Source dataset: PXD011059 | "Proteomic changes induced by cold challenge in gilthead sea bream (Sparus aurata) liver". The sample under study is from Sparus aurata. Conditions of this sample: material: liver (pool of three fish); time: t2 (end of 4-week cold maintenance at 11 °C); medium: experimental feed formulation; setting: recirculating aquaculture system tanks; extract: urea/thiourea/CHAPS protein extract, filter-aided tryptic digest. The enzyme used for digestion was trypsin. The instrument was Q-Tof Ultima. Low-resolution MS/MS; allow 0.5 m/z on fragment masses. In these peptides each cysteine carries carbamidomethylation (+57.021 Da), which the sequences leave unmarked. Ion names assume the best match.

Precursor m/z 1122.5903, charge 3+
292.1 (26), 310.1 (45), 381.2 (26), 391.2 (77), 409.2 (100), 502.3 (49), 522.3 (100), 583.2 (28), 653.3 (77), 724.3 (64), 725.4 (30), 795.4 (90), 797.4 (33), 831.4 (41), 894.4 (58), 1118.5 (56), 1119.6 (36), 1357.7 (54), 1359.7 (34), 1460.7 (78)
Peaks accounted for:
* 502.3 = y4
* 831.4 = y7 +SEL
* 1118.5 = y10 +SSL
* 1359.7 = y13 +GAL
* 1460.7 = y14 +T
* 1357.7 = y27²⁺
* 310.1 = b3 +[Formyl]-HGS
* 409.2 = b4 +V
* 522.3 = b5 +I
* 653.3 = b6 +M
* 724.3 = b7 +A
* 795.4 = b8 +A
* 894.4 = b9 +V
* 292.1 = b3-H2O
* 391.2 = b4-H2O
* 381.2 = a4
* 725.4 = b7 13C
* 1119.6 = y10 13C
Hits:
1. [Formyl]-HGSVIMAAVGEAIGKIDDLTGALSSLSELHAFK (0.40)
Neutral mass: 3364.749 Da